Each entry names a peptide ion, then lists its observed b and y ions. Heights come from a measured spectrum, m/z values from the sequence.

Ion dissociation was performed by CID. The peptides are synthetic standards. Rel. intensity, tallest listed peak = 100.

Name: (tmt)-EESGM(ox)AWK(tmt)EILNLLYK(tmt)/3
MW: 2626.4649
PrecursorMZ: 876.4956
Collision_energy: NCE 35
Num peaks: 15
376.276 50 y1
539.339 75 y2
652.423 75 y3
761.884 75 b9++
765.507 25 y4
818.426 25 b10++
850.381 75 b6
879.550 50 y5
931.990 25 b12++
988.532 25 b13++
992.634 50 y6
1045.074 100 b14++
1070.616 25 y14++
1126.605 50 b15++
1234.761 25 y8

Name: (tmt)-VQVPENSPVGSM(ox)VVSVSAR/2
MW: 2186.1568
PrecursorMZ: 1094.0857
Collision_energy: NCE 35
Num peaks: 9
329.239 14 b1
457.297 71 b2
556.366 100 b3
782.461 14 b5
896.504 14 b6
983.536 29 b7
1204.635 14 y12
1569.814 14 b13
1631.806 86 y16

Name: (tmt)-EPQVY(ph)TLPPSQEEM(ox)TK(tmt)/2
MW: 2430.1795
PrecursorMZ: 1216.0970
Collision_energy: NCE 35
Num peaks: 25
359.213 7 b1
376.276 3 y1
477.323 3 y2
584.324 6 b3
624.359 1 y3
683.393 7 b4
753.401 2 y4
882.444 4 y5
926.422 5 b5
988.468 1 y14++
1010.503 3 y6
1027.470 8 b6
1036.994 7 y15++
1097.535 9 y7
1140.554 81 b7
1194.587 8 y8
1237.607 3 b8
1291.640 100 y9
1404.724 6 y10
1505.772 4 y11
1678.793 3 b12
1748.802 4 y12
1807.835 3 b13
1847.870 2 y13
1975.928 2 y14

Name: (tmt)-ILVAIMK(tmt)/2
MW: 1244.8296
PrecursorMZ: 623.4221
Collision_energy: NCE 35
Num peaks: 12
343.254 63 b1
376.276 50 y1
456.338 82 b2
507.316 63 y2
555.407 93 b3
620.400 1 y3
626.444 15 b4
691.437 100 y4
739.528 44 b5
790.506 69 y5
870.568 20 b6
903.590 98 y6

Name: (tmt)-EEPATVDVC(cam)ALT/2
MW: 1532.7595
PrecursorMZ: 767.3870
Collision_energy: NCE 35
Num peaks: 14
464.217 14 y4
488.255 10 b2
563.286 3 y5
656.345 10 b4
678.313 34 y6
757.393 14 b5
856.461 100 b6
878.429 7 y8
949.466 10 y9
971.488 10 b7
1046.519 7 y10
1070.557 59 b8
1230.587 10 b9
1301.625 17 b10

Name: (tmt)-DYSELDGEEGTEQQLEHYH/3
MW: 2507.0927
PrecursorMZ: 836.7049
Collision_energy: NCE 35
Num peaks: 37
319.140 11 y2
345.197 18 b1
456.199 25 y3
477.725 3 y7++
508.260 9 b2
542.246 4 y8++
585.242 27 y4
592.770 9 y9++
595.292 13 b3
621.281 20 y10++
685.802 18 y11++
698.326 35 y5
724.335 82 b4
750.323 6 y12++
778.834 56 y13++
826.384 3 y6
837.419 10 b5
892.890 6 y15++
952.446 100 b6
954.443 25 y7
1000.927 1 y17++
1009.468 28 b7
1082.459 5 y18++
1083.485 25 y8
1095.487 39 b17++
1138.510 61 b8
1177.019 77 b18++
1184.533 10 y9
1241.555 28 y10
1267.553 41 b9
1324.574 13 b10
1370.597 9 y11
1425.622 15 b11
1499.640 3 y12
1554.665 11 b12
1556.661 3 y13
1682.723 4 b13

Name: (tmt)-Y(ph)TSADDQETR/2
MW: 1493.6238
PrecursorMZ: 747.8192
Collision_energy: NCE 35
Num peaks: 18
276.167 25 y2
405.209 3 y3
417.683 2 y7++
473.200 9 b1
533.268 79 y4
574.248 6 b2
648.295 74 y5
661.280 4 b3
732.317 16 b4
763.322 5 y6
834.359 5 y7
847.344 81 b5
921.391 6 y8
962.371 100 b6
1022.439 10 y9
1090.429 9 b7
1219.472 25 b8
1320.519 4 b9

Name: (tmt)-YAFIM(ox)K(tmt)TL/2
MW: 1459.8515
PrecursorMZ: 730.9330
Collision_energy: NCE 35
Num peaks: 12
393.234 55 b1
464.271 55 b2
590.407 29 y3
611.339 79 b3
614.862 61 b6++
665.386 100 b7++
724.423 29 b4
737.443 11 y4
850.527 24 y5
871.459 15 b5
997.595 38 y6
1068.632 48 y7

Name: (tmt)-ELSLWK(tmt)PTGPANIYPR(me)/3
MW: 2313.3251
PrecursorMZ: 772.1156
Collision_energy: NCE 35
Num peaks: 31
286.187 3 y2
359.213 12 b1
449.251 3 y3
472.297 9 b2
550.298 3 y10++
559.329 13 b3
562.335 3 y4
608.379 100 b6++
656.905 2 b7++
672.413 18 b4
676.378 4 y5
707.429 16 b8++
728.927 27 y11++
735.940 19 b9++
747.415 4 y6
819.985 8 b11++
821.967 22 y12++
844.468 12 y7
858.492 17 b5
877.006 28 b12++
878.509 12 y13++
901.489 13 y8
922.025 21 y14++
933.548 35 b13++
978.567 26 y15++
1002.537 6 y9
1015.080 38 b14++
1063.606 4 b15++
1099.589 90 y10
1215.750 8 b6
1456.847 2 y11